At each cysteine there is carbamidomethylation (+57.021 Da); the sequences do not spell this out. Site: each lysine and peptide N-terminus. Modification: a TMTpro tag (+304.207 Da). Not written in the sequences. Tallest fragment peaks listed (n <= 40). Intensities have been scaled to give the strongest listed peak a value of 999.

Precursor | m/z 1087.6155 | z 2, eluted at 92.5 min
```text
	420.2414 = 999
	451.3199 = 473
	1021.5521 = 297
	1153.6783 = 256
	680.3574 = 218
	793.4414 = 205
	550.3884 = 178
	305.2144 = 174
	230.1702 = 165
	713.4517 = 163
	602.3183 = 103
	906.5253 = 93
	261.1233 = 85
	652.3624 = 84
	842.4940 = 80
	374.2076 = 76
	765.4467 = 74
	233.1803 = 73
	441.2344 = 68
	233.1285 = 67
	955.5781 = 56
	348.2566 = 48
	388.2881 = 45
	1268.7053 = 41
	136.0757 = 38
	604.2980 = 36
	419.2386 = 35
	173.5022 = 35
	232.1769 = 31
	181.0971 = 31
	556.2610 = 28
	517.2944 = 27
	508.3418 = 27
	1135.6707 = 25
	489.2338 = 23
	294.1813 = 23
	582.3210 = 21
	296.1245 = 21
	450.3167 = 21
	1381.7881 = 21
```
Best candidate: DPYLLDPTLEYVK, 0.99
Modified residues: only the fixed ones
Elemental formula: C90[13C]14H162N16[15N]4O29
Theoretical neutral mass: 2173.2168 Da
Share of listed intensity explained: 86%
Cleavages seen: 11 of 12
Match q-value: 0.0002
Protein: Breast cancer anti-estrogen resistance protein 3 homolog (Bcar3, D3ZAZ5)
Residues the ladder does not order: P7-T8
Assigned peaks: 420.24: b1, 451.32: y1, 1021.55: b6, 1153.68: y7, 680.36: b3, 793.44: b4, 550.39: y2, 305.21: whole tag, 713.45: y3, 602.32: internal PYLLD, 906.53: b5, 261.12: internal PY, 652.36: a3, 842.49: y4, 374.21: internal PYL, 765.45: a4, 441.23: internal PTLE, 233.13: internal PY-CO, 955.58: y5, 1268.71: y8, 136.08: immonium Y, 604.30: internal PTLEY, 517.29: b2, 1135.67: y7-H2O, 1381.79: y9

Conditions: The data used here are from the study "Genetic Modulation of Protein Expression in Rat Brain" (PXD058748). The sample was taken from Rattus norvegicus. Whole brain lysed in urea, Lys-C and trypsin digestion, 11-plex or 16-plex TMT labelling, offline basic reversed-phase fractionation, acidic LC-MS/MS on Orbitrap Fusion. Recorded for this sample: material: whole brain. Protein cleavage by trypsin. Setup: Orbitrap Fusion, HCD.